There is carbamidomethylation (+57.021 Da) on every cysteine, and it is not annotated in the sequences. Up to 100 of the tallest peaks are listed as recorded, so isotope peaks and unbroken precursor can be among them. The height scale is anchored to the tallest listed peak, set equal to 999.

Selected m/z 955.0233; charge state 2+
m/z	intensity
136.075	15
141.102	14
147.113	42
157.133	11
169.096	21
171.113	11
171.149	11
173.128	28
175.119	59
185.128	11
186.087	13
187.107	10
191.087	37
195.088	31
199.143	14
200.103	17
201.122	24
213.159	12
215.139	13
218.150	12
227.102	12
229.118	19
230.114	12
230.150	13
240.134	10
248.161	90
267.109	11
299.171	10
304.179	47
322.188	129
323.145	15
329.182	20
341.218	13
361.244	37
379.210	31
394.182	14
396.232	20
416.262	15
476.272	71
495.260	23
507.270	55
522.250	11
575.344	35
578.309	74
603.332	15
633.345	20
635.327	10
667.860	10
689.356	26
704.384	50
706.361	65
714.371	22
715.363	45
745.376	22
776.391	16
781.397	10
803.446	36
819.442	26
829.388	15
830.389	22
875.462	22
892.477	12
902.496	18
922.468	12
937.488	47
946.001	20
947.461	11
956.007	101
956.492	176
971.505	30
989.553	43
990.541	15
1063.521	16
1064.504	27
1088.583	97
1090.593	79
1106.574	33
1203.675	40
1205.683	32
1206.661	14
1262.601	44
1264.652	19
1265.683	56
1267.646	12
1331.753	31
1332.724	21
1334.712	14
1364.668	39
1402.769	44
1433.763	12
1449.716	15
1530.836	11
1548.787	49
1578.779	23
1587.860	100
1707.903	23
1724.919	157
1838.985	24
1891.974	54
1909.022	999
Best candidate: ALHGQAQLTSVVEVDITK
Reliability: secure
Modified residues: none; Precursor mass error: +0.2 ppm; Backbone bonds with an ion: 15 of 17; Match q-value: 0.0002; Protein match: Dihydrolipoamide acetyltransferase component of pyruvate dehydrogenase complex (dlaT, A0ABY3Z7Y8); Precursor neutral mass: 1908.032 Da
Peak annotations: y1 at 147.113; a2 at 157.133; internal-SV-H2O at 169.096; internal-VV-CO at 171.149; b2 at 185.128; internal-GQ at 186.087; internal-SV at 187.107; internal-HG at 195.088; internal-VV at 199.143; internal-QA at 200.103; internal-VE-CO at 201.122; internal-LT at 215.139; internal-VE at 229.118; y2-H2O at 230.150; y2 at 248.161; b3-H2O at 304.179; b3 at 322.188; internal-HGQ at 323.145; y3 at 361.244; b4 at 379.210; internal-HGQA at 394.182; y4 at 476.272; b10-H2O^2+ at 495.260; b5 at 507.270; y5 at 575.344; b6 at 578.309; b12^2+ at 603.332; b13^2+ at 667.860; y6 at 704.384; b7 at 706.361; y7 at 803.446; b8 at 819.442; b9-H2O at 902.496; p-H2O^2+ at 946.001; y9 at 989.553; b11-H2O at 1088.583; y10 at 1090.593; b11 at 1106.574; y11 at 1203.675; b12 at 1205.683; y12 at 1331.753; b13 at 1334.712; y13 at 1402.769; b14 at 1433.763; y14 at 1530.836; b15 at 1548.787; y15 at 1587.860; y16-NH3 at 1707.903; y16 at 1724.919

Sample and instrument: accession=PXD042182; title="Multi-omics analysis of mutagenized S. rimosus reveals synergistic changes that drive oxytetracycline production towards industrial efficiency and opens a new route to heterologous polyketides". This sample is of Streptomyces rimosus subsp. rimosus origin. Conditions of this sample: material: cells. Digestion was done with trypsin. Recorded on Q Exactive HF. Peaks come from MaxQuant's processed lists, in which most multiply charged fragments are given as 1+.